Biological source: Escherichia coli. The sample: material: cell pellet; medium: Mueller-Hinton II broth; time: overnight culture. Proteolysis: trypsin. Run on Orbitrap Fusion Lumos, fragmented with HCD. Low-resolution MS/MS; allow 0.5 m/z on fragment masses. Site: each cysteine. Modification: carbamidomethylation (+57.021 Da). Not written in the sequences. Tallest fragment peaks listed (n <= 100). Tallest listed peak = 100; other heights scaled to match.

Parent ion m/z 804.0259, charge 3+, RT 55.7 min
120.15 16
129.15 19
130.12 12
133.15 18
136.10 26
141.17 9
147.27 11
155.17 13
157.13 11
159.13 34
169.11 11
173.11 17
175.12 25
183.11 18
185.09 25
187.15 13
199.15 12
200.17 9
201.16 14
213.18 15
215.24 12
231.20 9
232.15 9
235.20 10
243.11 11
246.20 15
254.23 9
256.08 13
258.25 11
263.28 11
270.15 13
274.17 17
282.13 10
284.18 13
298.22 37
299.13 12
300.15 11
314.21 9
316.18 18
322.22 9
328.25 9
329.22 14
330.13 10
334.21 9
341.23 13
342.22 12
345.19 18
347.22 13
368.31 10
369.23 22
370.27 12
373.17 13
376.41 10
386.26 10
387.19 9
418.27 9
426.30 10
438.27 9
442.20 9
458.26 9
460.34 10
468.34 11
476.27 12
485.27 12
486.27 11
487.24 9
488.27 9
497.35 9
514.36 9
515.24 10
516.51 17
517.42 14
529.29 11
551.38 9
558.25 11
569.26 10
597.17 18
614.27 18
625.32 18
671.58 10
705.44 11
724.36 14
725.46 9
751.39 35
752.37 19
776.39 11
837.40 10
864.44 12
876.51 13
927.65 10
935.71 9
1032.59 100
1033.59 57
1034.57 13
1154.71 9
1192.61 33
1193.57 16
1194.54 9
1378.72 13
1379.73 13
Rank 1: EADACLAATEWCPAIHEYFR
Confidence: 0.99
Formula: C106H152N28O33S2
Theoretical neutral mass: 2409.0518 Da
Mass error: +1.7 ppm
Intensity explained: 40%
Backbone bonds with an ion: 11 of 19
Precursor neutral mass: 2409.056 Da
Order not shown by the fragments: E1-A2, A4-E10, P13-A14
Fragment ions: 120.15 [F immonium]; 136.10 [Y immonium]; 157.13 [y1-H2O]; 159.13 [W immonium]; 173.11 [a2]; 175.12 [y1]; 183.11 [b2-H2O]; 201.16 [b2]; 298.22 [b3-H2O]; 316.18 [b3]; 322.22 [y2]; 369.23 [b4-H2O]; 376.41 [y5^2]; 468.34 [y7^2 or y3-NH3]; 485.27 [y3]; 614.27 [y4]; 751.39 [y5]; 752.37 [y5+i]; 864.44 [y6]; 1032.59 [y8]; 1033.59 [y8+i]; 1192.61 [y9]; 1193.57 [y9+i]; 1378.72 [y10]; 1379.73 [y10+i]